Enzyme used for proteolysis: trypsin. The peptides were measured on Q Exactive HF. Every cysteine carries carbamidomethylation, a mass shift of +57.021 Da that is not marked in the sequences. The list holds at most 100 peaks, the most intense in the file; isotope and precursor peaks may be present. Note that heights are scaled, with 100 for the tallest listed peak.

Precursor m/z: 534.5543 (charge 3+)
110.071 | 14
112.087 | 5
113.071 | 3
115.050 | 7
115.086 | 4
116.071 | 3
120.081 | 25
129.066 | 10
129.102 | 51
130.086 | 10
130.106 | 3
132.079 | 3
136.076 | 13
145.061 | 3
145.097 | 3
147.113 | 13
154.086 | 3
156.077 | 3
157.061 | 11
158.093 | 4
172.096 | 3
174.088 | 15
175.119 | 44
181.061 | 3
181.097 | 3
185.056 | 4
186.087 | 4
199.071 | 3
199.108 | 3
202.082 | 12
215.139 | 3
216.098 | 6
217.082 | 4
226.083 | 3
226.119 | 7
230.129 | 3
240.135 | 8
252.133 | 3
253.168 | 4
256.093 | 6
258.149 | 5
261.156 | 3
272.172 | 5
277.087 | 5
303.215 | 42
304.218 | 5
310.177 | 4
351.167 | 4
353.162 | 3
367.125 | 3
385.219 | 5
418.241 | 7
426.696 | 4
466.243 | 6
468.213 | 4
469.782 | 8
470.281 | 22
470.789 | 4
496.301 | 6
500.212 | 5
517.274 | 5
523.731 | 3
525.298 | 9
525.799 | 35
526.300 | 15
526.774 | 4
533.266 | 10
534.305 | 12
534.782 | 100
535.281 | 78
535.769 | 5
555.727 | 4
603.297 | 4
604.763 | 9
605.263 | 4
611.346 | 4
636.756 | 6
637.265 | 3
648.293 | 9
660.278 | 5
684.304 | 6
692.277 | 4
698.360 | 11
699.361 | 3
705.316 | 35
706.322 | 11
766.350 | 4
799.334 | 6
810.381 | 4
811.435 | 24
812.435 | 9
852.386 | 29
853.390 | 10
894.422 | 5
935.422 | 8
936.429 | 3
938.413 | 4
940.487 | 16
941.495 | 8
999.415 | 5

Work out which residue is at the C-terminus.
Arginine (R).

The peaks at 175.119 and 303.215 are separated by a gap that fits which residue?
Here the gap is 128.096, a match for lysine (K) with its residue mass of 128.095.

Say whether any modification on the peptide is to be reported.
Yes, this peptide carries oxidation on M7.

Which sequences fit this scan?
NSQGSEM(+15.99)FGDDDKR, probability 99%

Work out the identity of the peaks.
y1+	175.119
y2+	303.215
y3+	418.241
y5+	648.293
y6+	705.316
y6++	353.162
y7+	852.386
y7++	426.696
y8+	999.415
y8++	500.212
y11++	636.756
b2+	202.082
y1-NH3+	158.093
y8-CH4SO+	935.422
y8-CH4SO++	468.213
y9-H2O++	555.727
y11-CH4SO++	604.763
y12-NH3++	692.277
b2-NH3+	185.056
a2+	174.088
immonium R-NH3	112.087
immonium F	120.081
y2+ 13C	304.218
y11-CH4SO++ 13C	605.263
y6+ 13C	706.322
y7+ 13C	853.390
y8-CH4SO+ 13C	936.429

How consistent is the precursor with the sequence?
The calculated value is m/z 534.5547, and the resulting error is -0.8 ppm.

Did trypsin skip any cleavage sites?
1, after K13.

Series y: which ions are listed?
y1, y2, y3, y5, y6, y7, y8 and y11.

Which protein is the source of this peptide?
Desmoplakin (DSP, P15924), residues 593 to 606.